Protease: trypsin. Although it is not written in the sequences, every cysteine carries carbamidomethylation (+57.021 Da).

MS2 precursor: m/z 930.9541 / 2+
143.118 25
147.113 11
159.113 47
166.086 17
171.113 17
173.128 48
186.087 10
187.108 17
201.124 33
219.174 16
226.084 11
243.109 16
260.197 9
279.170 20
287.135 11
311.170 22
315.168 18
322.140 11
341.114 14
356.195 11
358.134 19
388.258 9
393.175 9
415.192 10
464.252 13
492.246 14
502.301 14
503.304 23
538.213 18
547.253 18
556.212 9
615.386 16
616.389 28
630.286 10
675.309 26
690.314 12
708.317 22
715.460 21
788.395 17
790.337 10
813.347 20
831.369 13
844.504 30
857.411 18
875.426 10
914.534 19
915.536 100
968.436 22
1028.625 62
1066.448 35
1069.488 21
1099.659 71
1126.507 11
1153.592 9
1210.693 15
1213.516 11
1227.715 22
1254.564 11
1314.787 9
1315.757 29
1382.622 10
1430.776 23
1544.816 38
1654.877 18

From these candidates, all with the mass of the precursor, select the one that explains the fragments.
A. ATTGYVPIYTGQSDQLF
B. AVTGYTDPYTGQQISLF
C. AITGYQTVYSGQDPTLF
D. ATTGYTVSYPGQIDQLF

The answer is B, AVTGYTDPYTGQQISLF. Count of matched b and y ions: 2 for A, 11 for B, 2 for C and 2 for D.

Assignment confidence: very strong
Annotated peaks: 166.086 -> y1, 279.170 -> y2, 1153.592 -> y10, 171.113 -> b2, 492.246 -> b5, 708.317 -> b7, 968.436 -> b9, 1069.488 -> b10, 1126.507 -> b11, 1254.564 -> b12, 1382.622 -> b13, 311.170 -> b4-H2O, 690.314 -> b7-H2O, 143.118 -> a2, 464.252 -> a5